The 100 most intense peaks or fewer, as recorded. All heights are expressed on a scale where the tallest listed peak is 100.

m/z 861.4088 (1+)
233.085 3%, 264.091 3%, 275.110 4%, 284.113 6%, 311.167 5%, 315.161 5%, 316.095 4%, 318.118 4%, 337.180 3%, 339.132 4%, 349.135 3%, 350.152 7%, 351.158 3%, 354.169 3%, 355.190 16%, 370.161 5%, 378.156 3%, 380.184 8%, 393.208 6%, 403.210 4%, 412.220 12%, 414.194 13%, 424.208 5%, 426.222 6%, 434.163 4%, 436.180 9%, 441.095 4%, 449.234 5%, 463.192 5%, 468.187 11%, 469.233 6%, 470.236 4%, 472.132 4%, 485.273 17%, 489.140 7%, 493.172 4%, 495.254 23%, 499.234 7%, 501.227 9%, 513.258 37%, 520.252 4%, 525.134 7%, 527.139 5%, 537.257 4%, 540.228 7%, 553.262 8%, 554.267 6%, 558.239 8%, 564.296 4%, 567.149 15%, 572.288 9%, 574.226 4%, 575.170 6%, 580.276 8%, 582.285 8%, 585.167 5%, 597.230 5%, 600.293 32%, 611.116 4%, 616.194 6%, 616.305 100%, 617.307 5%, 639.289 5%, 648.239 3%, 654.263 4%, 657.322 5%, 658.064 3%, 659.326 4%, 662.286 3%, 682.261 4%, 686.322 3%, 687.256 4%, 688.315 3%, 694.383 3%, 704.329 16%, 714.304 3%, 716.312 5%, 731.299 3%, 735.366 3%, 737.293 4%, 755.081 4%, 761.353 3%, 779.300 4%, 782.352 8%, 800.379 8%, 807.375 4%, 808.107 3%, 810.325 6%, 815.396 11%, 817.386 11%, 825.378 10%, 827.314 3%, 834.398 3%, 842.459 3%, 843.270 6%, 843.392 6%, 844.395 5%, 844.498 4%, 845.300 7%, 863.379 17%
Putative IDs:
  GTSPAVSGW - 0.99
Modifications: none | Formula: C38H56N10O13 | Monoisotopic mass: 860.4028 Da | Bond coverage: 5 of 8 | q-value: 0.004 | Order taken from the database: G1-S3, P4-A5
Peak annotations:
315.161	int(AVSG)
355.190	int(SPAV)
412.220	int(PAVSG)
414.194	b5
485.273	a6
495.254	b6-18
513.258	b6
582.285	b7-18
600.293	b7
616.305	y6
617.307	y6 13C
657.322	b8
843.392	precursor-18
844.395	precursor-18 13C

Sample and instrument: Species sampled: Homo sapiens. Recorded for this sample: material: pleural effusion cells; clinical group: epithelioid malignant pleural mesothelioma; extract: HLA class I peptides (W6/32 immunoprecipitation). Protease digestion: not performed. Spectra were acquired on Bruker Daltonics timsTOF series.